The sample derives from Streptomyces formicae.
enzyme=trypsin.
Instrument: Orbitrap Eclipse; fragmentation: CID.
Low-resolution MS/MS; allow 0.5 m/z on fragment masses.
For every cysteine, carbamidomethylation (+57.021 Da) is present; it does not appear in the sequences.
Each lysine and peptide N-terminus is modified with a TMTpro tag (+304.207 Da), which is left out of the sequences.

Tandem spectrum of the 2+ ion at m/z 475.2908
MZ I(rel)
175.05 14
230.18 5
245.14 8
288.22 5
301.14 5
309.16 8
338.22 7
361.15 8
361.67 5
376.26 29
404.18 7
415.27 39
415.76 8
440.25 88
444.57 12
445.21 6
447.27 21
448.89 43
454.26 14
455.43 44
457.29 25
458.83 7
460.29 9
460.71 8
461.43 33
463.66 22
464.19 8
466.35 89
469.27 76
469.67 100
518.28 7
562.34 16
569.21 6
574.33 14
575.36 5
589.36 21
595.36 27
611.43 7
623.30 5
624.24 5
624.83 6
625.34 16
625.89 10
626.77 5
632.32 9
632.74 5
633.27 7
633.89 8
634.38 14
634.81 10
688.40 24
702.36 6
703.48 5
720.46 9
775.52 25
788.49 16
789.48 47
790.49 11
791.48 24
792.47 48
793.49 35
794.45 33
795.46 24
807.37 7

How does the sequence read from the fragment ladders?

The precursor at m/z 475.2908, charge 2+, has a neutral mass of 948.567 Da.

We read the y series from the C-terminus, starting from water plus a proton (19.018):
y1 175.05: +156.03 = R
y? 361.15: +186.10 = a gap that could be W, or A + D, or E + G, or S + V
y? 574.33: +213.18 = a gap that could be G + R, or N + V
From: last y ion; to: whole peptide (MH+); difference: 375.24 = A with the terminal +304.21

b series, read from the N-terminus, starting from a proton (1.007):
b1 376.26: +375.25 = A with the terminal +304.21
b2 447.27: +71.01 = A
b3 518.28: +71.01 = A
b4 589.36: +71.08 = A
b5 688.40: +99.04 = V
b6 775.52: +87.12 = S
The gap from the last b ion to the whole peptide (MH+, less water) is 156.04, which corresponds to R

The match is the peptide AAAAVSR. Its calculated mass is 948.568 Da.

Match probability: 0.95
Identified fragments: 175.05 y_1, 245.14 y_2-NH3, 361.15 y_3, 376.26 b_1, 447.27 b_2, 466.35 p-H2O²⁺, 518.28 b_3, 574.33 y_6, 575.36 y_6 iso1, 589.36 b_4, 688.40 b_5, 775.52 b_6